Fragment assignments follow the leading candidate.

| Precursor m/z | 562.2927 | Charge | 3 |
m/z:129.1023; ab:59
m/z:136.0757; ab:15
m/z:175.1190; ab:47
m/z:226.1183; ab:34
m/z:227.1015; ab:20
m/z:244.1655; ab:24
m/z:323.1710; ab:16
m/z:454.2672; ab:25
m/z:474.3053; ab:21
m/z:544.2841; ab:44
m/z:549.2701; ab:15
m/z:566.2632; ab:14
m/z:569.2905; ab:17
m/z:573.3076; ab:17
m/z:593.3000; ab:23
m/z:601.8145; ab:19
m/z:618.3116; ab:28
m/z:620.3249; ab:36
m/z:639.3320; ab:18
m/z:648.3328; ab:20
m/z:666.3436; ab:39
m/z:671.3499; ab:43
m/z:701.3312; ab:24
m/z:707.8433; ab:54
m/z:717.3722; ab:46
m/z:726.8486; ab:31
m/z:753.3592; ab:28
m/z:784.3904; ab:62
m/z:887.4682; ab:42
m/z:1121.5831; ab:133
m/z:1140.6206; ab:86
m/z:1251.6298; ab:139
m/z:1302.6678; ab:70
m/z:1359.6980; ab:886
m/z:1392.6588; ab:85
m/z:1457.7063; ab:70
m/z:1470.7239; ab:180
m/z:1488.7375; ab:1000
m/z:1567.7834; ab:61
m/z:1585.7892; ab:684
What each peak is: {"y1": 175.1190, "internal-PE": 227.1015, "y4": 474.3053, "y13-H2O 2+": 671.3499, "y15-H2O 2+": 784.3904, "y12": 1302.6678, "y13": 1359.6980, "y14-H2O": 1470.7239, "y14": 1488.7375, "y15-H2O": 1567.7834, "y15": 1585.7892}
Match: VPEGTNAARGEESLVR
Conf.: 0.90
Close rivals: n/a
Chemical formula: C69H117N23O26
Precursor error: +1.3 ppm
Share of listed intensity explained: 72%
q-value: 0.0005
Observed mass: 1683.856 Da

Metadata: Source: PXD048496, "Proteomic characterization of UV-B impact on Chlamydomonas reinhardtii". The sample originates from Chlamydomonas reinhardtii. The sample: material: cells, membrane-enriched pellet; treatment: UV-B; time: 16 h; medium: High Salt Medium. The proteins underwent trypsin digestion. The peptides were measured on Q Exactive HF.